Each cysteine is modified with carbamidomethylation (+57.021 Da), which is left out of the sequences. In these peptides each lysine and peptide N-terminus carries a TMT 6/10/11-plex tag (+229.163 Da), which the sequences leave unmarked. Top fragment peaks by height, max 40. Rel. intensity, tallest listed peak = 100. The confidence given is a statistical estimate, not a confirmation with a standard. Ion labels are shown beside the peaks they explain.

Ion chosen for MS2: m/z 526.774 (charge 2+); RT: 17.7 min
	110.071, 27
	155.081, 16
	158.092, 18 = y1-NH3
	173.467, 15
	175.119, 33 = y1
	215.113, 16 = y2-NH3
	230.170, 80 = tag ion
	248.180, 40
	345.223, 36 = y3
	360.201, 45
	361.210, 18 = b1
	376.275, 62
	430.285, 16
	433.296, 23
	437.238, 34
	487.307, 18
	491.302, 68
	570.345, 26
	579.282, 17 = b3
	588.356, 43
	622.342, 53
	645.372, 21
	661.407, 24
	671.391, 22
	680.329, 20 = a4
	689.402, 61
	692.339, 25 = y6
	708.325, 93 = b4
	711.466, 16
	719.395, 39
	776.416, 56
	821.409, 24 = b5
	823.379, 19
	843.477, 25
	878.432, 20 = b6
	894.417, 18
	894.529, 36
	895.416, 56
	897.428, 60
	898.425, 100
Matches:
* MMSELGR (prob. 98%)
Modified residues: only the fixed ones; Theoretical neutral mass: 1051.5357 Da; Protein match: N-acetyltransferase-like protein (CTHT_0036120, G0S7A1); Location: 156-162; Measured neutral mass: 1051.533 Da

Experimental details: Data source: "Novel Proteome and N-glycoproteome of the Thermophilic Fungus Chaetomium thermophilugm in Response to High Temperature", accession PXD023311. The sample material stems from Thermochaetoides thermophila. Sample conditions: strain: CGMCC 3.17990; material: mycelium; medium: CCM medium; time: 3 days growth; temperature: 30, 50 and 55 °C mixed in one TMT set; fraction: 6. The enzyme used for digestion was trypsin. These are HCD spectra acquired on Q Exactive Plus.